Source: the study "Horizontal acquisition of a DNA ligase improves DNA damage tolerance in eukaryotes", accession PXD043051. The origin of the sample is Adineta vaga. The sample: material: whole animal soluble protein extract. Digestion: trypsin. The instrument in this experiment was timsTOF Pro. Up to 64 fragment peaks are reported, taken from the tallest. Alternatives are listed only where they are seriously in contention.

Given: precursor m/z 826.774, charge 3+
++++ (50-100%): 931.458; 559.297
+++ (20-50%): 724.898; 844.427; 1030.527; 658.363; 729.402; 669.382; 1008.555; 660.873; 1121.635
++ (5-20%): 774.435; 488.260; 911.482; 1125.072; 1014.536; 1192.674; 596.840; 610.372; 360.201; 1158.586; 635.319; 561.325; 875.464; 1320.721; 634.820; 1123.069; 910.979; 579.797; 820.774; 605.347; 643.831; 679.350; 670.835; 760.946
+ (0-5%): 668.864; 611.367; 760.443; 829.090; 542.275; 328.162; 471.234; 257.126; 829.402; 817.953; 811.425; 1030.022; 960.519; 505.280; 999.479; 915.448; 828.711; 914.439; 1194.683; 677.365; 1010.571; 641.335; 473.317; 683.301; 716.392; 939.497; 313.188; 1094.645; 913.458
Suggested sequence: LFIVHPTEAIAQQVSDAVAQGQR (high, 99%)
PTMs: none
Chemical formula: C109H176N32O34
Theoretical neutral mass: 2477.3027 Da
Bond coverage: 14 of 22
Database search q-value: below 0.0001
Order not fixed by the main ion series: L1-V4, P6-A9, G21-R23
Peak identities:
- 360.20: y3 +GQR
- 488.26: y4 +Q
- 559.30: y5 +A
- 658.36: y6 +V
- 729.40: y7 +A
- 844.43: y8 +D
- 931.46: y9 +S
- 1030.53: y10 +V
- 1158.59: y11 +Q
- 579.80: y11++
- 643.83: y12++ +Q
- 679.35: y13++ +A
- 473.32: b4
- 610.37: b5 +H
- 1008.56: b9
- 1121.64: b10 +I
- 561.33: b10++
- 1192.67: b11 +A
- 596.84: b11++
- 1320.72: b12 +Q
- 660.87: b12++
- 724.90: b13++ +Q
- 774.44: b14++ +V
- 817.95: b15++ +S
- 875.46: b16++ +D
- 910.98: b17++ +A
- 960.52: b18++ +V
- 471.23: y4-NH3
- 542.28: y5-NH3
- 641.34: y6-NH3
- 913.46: y9-H2O
- 914.44: y9-NH3
- 634.82: y12-H2O++
- 635.32: y12-NH3++
- 670.84: y13-NH3++
- 716.39: b13-NH3++
- 820.77: p-H2O+++
- 257.13: internal QQ
- 313.19: internal IAQ
- 328.16: internal AQQ
- 911.48: b17++ isotope
- 915.45: y9-NH3 isotope